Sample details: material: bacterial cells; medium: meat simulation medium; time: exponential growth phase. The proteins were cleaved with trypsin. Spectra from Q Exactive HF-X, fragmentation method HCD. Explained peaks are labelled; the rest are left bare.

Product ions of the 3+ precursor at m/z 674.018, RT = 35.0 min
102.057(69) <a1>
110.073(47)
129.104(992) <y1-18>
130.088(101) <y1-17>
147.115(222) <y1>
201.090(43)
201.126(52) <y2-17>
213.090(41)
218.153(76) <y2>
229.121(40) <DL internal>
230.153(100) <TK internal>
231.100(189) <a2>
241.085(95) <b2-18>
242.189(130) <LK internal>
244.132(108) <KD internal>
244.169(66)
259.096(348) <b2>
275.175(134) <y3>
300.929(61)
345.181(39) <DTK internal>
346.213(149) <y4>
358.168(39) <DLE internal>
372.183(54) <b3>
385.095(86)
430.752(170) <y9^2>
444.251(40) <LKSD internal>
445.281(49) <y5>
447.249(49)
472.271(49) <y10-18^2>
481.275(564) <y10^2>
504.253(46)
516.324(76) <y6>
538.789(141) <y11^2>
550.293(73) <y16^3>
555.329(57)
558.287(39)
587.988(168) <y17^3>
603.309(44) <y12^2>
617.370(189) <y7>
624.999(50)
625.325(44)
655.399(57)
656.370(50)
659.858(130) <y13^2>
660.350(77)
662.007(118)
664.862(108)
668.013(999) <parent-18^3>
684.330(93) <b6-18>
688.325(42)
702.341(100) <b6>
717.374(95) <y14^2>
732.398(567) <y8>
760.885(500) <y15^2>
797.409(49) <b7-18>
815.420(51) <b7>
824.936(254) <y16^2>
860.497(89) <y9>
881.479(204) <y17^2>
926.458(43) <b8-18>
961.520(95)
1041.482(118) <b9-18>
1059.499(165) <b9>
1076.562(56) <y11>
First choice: EELKSDLEDTKDTAVAGAK
Certainty: firm
Other candidates: none
Modified residues: none
Molecular formula: C84H142N22O35
Cleavages seen: 17 of 18
Order not shown by the fragments: none